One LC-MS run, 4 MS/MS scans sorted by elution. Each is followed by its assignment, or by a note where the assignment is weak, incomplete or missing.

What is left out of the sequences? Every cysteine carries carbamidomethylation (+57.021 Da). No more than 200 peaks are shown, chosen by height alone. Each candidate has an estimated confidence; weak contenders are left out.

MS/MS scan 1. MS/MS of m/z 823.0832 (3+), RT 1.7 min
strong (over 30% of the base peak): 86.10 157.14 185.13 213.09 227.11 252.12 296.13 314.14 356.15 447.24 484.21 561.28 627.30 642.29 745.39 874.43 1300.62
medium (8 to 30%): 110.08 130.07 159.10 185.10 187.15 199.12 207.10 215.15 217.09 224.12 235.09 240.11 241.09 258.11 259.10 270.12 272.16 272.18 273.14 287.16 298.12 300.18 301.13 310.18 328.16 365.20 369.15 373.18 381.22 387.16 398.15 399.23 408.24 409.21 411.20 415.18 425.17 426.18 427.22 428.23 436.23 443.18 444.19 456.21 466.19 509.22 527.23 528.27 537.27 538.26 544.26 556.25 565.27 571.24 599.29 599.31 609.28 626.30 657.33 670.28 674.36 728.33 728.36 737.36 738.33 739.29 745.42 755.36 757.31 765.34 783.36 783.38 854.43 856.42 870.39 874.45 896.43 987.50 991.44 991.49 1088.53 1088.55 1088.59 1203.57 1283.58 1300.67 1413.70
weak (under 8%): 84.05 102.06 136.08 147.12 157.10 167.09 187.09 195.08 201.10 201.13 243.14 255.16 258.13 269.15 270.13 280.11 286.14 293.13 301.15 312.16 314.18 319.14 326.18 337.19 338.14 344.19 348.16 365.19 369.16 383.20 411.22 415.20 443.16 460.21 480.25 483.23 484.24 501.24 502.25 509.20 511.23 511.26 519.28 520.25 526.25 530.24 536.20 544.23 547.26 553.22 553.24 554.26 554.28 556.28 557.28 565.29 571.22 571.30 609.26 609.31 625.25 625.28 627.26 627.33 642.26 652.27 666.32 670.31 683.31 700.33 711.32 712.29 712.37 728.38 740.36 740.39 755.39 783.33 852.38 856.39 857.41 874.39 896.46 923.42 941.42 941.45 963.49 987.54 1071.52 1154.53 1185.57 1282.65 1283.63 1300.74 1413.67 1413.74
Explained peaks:
224.12  y3^2+
312.16  b3-18
409.21  b4-18
427.22  b4
447.24  y3
528.27  a5
538.26  b5-18
544.26  y4-17
556.25  b5
561.28  y4
609.28  b6-18
627.30  b6
657.33  y5-17
674.36  y5
728.38  y6-17
737.36  b7-18
738.33  b7-17
745.39  y6
755.36  b7
755.39  y13-17^2+
856.42  y7-18
857.41  y7-17
874.45  y7
923.42  b8-18
941.45  b8
987.54  y8
1088.59  y9
1185.57  y10-18
1282.65  y11-18
1283.63  y11-17
1300.67  y11
1413.74  y12
Proposed peptides:
- ELSPEAQWLLPDTIEAINHYK 0.75
- none of these 0.25

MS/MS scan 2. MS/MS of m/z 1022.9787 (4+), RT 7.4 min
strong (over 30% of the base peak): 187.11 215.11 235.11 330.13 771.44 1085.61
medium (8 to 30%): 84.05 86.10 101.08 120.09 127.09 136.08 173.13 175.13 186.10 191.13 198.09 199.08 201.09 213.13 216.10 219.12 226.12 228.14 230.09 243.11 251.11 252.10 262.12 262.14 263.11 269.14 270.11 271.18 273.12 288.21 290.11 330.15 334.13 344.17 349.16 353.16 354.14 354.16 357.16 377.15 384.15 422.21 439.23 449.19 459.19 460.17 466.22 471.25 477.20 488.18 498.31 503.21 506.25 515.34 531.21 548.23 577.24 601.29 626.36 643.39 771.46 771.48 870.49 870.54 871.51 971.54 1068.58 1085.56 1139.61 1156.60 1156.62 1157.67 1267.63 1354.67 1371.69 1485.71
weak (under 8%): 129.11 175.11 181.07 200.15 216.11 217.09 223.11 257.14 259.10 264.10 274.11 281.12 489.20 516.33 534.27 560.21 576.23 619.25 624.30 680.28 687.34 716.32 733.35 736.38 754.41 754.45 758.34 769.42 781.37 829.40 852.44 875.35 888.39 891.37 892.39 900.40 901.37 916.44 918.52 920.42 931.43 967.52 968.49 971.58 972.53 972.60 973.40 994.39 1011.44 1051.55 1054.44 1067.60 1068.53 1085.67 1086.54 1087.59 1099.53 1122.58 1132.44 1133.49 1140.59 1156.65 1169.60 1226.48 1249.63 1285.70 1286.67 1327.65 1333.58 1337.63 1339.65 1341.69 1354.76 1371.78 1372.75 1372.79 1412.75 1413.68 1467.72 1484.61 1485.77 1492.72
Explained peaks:
129.11  R immonium
288.21  y2
330.13  b3
459.19  b4-18
477.20  b4
498.31  y4-17
515.34  y4
548.23  b5
626.36  y5-17
643.39  y5
754.41  y6-17
771.44  y6
875.35  b8-18
971.58  y8
1067.60  y9-18
1068.58  y9-17
1085.61  y9
1139.61  y10-17
1140.59  y21^2+
1156.62  y10
1485.77  y13-17
Proposed peptides:
- DVDFAEESANFNKNN(+0.98)ILAQSGSYAMSQANTVQQNILR 0.20
- DVDFAEESANFNKN(+0.98)NILAQSGSYAMSQANTVQQNILR 0.15
- DVDFAEESAN(+0.98)FNKNNILAQSGSYAMSQANTVQQNILR 0.15
- DVDFAEESANFN(+0.98)KNNILAQSGSYAMSQANTVQQNILR 0.15
- none of these 0.35

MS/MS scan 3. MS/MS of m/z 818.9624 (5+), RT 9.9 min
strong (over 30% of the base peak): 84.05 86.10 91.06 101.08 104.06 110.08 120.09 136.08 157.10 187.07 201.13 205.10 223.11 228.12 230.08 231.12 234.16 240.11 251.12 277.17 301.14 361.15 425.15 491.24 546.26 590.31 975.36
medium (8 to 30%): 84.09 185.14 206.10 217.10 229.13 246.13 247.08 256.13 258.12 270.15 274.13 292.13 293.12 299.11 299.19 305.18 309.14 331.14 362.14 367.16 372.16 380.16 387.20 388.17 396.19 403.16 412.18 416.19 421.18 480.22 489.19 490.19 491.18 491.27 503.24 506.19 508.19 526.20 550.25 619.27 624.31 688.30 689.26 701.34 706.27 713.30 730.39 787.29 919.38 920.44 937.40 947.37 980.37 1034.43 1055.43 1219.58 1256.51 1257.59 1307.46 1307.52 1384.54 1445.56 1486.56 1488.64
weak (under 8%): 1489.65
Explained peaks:
205.10  a2
246.13  y5^2+
305.18  y3
361.15  b3
491.24  y5
590.31  y6
701.34  y7-17
920.44  y9
1034.43  b8-18
1219.58  y12
1307.52  b11-18
Proposed peptides:
- TMQYLYHDGDTYQFMDIESYEQIALN(+0.98)DSQVGEASK 0.45
- TMQYLYHDGDTYQFMDIESYEQIALNDSQVGEASK via the M+1 peak 0.10
- none of these 0.45
Deamidation and a 13C precursor both add about 1 Da.

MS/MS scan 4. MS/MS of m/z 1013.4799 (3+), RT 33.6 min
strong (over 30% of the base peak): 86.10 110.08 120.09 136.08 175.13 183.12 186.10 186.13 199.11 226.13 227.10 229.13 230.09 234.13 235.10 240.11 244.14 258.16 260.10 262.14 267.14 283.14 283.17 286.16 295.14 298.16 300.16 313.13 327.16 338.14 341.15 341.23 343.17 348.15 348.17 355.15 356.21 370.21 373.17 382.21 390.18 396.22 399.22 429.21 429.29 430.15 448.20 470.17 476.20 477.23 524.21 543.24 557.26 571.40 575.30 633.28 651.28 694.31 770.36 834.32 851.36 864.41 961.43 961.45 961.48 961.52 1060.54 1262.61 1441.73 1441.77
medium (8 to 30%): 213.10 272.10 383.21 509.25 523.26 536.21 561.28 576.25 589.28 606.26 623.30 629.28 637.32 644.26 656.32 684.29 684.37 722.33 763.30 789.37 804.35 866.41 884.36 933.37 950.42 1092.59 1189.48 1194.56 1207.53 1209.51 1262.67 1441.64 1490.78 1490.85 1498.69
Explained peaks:
227.10  b2
633.28  b5-18
637.32  y12^2+
651.28  b5
694.31  y6
722.33  b6
834.32  b7-17
851.36  b7
864.41  y8
950.42  b8
961.48  y9
1060.54  y10
1207.53  b10
1441.73  y14
Proposed peptides:
- PENYFAEVEQAAFTPANVVPGIGYSPDR 0.90

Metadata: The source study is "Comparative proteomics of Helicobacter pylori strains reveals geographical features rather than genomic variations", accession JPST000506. Experimental condition: organism: Helicobacter pylori. The proteins underwent trypsin digestion.